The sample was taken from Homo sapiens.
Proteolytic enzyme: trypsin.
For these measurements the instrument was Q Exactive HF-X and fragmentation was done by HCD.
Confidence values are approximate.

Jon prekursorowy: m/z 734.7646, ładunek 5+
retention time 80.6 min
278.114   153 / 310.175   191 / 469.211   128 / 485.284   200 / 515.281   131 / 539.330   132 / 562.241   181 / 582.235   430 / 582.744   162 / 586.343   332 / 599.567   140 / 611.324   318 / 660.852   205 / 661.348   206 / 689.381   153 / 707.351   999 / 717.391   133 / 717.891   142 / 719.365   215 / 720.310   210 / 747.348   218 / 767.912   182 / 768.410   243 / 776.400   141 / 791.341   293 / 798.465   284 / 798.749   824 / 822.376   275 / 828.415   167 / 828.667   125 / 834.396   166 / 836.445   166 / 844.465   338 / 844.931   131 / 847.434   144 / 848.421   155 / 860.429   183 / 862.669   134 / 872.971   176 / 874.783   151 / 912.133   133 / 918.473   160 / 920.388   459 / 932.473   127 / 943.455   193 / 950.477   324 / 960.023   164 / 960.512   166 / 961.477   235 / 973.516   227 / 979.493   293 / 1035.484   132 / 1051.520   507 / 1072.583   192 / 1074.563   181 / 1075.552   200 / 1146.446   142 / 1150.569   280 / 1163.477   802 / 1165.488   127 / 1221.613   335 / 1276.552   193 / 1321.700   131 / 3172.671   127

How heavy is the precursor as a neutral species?
3668.787 Da; that is (m/z − 1.00728) times 5.

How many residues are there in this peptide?
Its length is 32 residues.

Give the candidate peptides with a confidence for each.
1) YNFHGTAEQDLPFCKGDVLTIVAVTKDPNWYK (confident)

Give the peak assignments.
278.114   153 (b2) / 310.175   191 (y2) / 469.211   128 (?) / 485.284   200 (?) / 515.281   131 (?) / 539.330   132 (?) / 562.241   181 (b4) / 582.235   430 (b10++) / 582.744   162 (?) / 586.343   332 (?) / 599.567   140 (?) / 611.324   318 (y10++) / 660.852   205 (y11++) / 661.348   206 (y11++ isotope) / 689.381   153 (?) / 707.351   999 (y5) / 717.391   133 (y12++) / 717.891   142 (y12++ isotope) / 719.365   215 (?) / 720.310   210 (b6) / 747.348   218 (?) / 767.912   182 (y13++) / 768.410   243 (y13++ isotope) / 776.400   141 (?) / 791.341   293 (b7) / 798.465   284 (?) / 798.749   824 (y21+++) / 822.376   275 (y6) / 828.415   167 (?) / 828.667   125 (?) / 834.396   166 (?) / 836.445   166 (y22+++) / 844.465   338 (?) / 844.931   131 (?) / 847.434   144 (?) / 848.421   155 (?) / 860.429   183 (?) / 862.669   134 (?) / 872.971   176 (?) / 874.783   151 (y23+++) / 912.133   133 (?) / 918.473   160 (?) / 920.388   459 (b8) / 932.473   127 (y7-H2O) / 943.455   193 (?) / 950.477   324 (y7) / 960.023   164 (y17++) / 960.512   166 (y25+++) / 961.477   235 (?) / 973.516   227 (?) / 979.493   293 (?) / 1035.484   132 (?) / 1051.520   507 (y8) / 1072.583   192 (?) / 1074.563   181 (?) / 1075.552   200 (y19++) / 1146.446   142 (b10-NH3) / 1150.569   280 (y9) / 1163.477   802 (b10) / 1165.488   127 (?) / 1221.613   335 (y10) / 1276.552   193 (b11) / 1321.700   131 (?) / 3172.671   127 (?)

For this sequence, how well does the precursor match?
Since the calculated m/z is 734.7667, the error works out to -2.9 ppm.